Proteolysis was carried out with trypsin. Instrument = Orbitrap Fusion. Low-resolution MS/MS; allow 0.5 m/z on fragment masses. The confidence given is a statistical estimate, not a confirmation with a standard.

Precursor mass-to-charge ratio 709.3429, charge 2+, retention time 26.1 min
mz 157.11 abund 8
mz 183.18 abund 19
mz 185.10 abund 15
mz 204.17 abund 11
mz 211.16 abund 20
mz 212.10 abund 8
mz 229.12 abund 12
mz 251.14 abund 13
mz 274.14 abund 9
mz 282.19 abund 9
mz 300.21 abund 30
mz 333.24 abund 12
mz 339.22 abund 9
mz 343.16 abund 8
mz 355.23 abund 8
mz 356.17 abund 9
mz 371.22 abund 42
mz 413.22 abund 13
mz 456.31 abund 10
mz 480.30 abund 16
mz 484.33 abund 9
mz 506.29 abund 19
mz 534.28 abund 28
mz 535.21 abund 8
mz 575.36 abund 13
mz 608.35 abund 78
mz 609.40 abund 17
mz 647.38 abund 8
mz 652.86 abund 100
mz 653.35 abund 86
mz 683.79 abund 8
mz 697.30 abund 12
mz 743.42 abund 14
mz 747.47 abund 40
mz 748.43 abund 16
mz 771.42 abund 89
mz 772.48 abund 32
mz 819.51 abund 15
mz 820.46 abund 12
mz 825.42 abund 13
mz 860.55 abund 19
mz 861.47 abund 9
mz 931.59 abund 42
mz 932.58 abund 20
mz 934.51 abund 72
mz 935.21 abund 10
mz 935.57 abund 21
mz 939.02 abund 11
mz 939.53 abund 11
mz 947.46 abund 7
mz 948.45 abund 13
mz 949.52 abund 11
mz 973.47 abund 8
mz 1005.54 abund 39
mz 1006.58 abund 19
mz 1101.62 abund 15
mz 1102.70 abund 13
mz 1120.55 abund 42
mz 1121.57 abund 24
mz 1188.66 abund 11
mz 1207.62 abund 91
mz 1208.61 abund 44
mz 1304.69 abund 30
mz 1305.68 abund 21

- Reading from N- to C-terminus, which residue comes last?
  That is arginine (R).

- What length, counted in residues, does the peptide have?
  Number of residues: 13.

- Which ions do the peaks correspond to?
    333.24 y(3)
  480.30 y(4)
  608.35 y(6)
  771.42 y(7)
  934.51 y(8)
  1005.54 y(9)
  1120.55 y(10)
  1207.62 y(11)
  1304.69 y(12)
  652.86 y(12)^2
  211.16 b(2)
  413.22 b(4)
  484.33 b(5)
  647.38 b(6)
  157.11 y(1)-18
  534.28 y(5)-17
  183.18 a(2)
  456.31 a(5)
  535.21 y(5)-17 iso1
  609.40 y(6) iso1
  772.48 y(7) iso1
  1006.58 y(9) iso1
  1121.57 y(10) iso1
  1208.61 y(11) iso1
  1305.68 y(12) iso1

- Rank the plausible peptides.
  IPSDAYYGAFTGR
Reliability: 0.99
Other contenders: n/a

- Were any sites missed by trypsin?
  None were missed.